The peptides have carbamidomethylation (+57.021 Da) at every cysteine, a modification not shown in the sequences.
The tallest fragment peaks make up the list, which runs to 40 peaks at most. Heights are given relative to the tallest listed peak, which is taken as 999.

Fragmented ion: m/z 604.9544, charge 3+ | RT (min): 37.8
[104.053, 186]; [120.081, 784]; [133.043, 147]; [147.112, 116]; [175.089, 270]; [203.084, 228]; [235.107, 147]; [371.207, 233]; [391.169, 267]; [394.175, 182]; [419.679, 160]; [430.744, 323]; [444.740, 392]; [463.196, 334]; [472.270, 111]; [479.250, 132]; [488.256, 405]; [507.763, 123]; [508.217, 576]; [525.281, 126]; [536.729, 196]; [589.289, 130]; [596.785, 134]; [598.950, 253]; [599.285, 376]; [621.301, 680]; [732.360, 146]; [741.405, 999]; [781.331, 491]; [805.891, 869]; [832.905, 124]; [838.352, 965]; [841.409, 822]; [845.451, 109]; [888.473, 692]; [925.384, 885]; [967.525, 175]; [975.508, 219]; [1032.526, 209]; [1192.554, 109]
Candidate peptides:
1. MALRPTAFSGCLNCSK (confidence 99%)
Modifications: only the fixed ones
Formula: C75H125N23O23S3
Theoretical neutral mass: 1811.8481 Da
Precursor mass error: -3.7 ppm
Explained intensity: 92%
Bonds covered: 11 of 15
Neutral mass: 1811.841 Da
Marked peaks:
* 147.112 = y1+
* 394.175 = y3+
* 508.217 = y4+
* 621.301 = y5+
* 781.331 = y6+
* 391.169 = y6++
* 838.352 = y7+
* 419.679 = y7++
* 925.384 = y8+
* 463.196 = y8++
* 536.729 = y9++
* 805.891 = y14++
* 841.409 = y15++
* 203.084 = b2+
* 472.270 = b4+
* 741.405 = b7+
* 371.207 = b7++
* 888.473 = b8+
* 444.740 = b8++
* 975.508 = b9+
* 488.256 = b9++
* 1032.526 = b10+
* 1192.554 = b11+
* 596.785 = b11++
* 479.250 = b9-H2O++
* 507.763 = b10-H2O++
* 175.089 = a2+
* 598.950 = p-H2O+++
* 599.285 = p-NH3+++
* 235.107 = internal-FS
* 104.053 = imm. M
* 120.081 = imm. F
* 133.043 = imm. C(cam)

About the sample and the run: Conditions of this sample: run type: standard. Fragmentation = HCD. The sample consists of synthetic peptides.